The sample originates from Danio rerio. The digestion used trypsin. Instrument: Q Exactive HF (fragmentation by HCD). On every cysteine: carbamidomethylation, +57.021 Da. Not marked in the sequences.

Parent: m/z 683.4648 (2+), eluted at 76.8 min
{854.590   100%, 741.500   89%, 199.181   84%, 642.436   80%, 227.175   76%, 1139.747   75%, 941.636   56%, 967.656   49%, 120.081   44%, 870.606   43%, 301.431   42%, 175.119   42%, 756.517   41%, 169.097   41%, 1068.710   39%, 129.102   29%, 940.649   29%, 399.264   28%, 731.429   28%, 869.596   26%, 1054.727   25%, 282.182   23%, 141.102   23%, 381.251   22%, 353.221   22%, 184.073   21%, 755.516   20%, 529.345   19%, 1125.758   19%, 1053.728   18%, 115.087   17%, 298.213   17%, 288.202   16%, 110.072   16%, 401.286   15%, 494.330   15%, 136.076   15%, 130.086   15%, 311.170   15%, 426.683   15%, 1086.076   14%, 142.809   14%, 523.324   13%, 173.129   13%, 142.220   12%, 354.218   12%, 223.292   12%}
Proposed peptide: LLATLLVLQLIR
Assignment confidence: confident, 99%
Also possible: none in contention
Chemical formula: C65H120N16O15
Calculated monoisotopic mass: 1364.9119 Da
Precursor mass error: +2.3 ppm
Matched intensity: 51%
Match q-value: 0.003
Source protein: Poly [ADP-ribose] polymerase (parp4, A0A8M6Z886)
Residues: 1698-1709
Peak annotations: {"175.119": "y1", "288.202": "y2", "401.286": "y3", "529.345": "y4", "642.436": "y5", "741.500": "y6", "854.590": "y7", "967.656": "y8", "1068.710": "y9", "1139.747": "y10", "227.175": "b2", "298.213": "b3", "399.264": "b4", "381.251": "b4-H2O", "494.330": "b5-H2O", "199.181": "a2"}